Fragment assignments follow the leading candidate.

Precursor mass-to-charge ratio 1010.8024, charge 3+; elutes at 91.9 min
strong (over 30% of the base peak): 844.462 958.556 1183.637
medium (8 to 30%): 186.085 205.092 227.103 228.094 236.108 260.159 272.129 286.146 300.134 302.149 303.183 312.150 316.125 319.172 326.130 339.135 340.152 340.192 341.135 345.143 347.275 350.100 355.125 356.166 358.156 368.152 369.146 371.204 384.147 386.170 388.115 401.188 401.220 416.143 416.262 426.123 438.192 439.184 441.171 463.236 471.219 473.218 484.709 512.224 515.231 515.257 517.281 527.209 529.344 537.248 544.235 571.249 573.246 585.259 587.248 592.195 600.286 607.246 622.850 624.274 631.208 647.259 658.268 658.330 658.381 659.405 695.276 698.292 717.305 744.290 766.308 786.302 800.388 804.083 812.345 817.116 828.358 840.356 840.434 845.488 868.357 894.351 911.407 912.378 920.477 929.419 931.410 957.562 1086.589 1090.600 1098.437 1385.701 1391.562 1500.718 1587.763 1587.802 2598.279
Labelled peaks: y2 = 303.183; y3 = 416.262; y4 = 529.344; y5 = 658.381; y6 = 844.462; y7 = 957.562; y8 = 1086.589; y9 = 1183.637; y11 = 1385.701; y12 = 1500.718; y13 = 1587.763; b4 = 386.170; b7 = 585.259; b9 = 828.358; b10 = 929.419; y2-NH3 = 286.146; b4-H2O = 368.152; b4-NH3 = 369.146; b8-H2O = 624.274; b10-H2O = 911.407; b10-NH3 = 912.378; int. AGG = 186.085
Likeliest peptide: QAGEAAGGWTGQESLSDSDPEIWELLQR
Posterior probability: 0.99
Mods: none; Chemical formula: C130H196N36O48; Calculated mass: 3029.4003 Da; Error: -4.9 ppm; Explained intensity: 35%; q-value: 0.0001; Taxon: Rattus norvegicus

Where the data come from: Source organism: Rattus norvegicus. Recorded for this sample: strain: Sprague-Dawley; material: liver tissue. Enzyme used for proteolysis: trypsin. The mass spectrometer used for acquisition was impact II.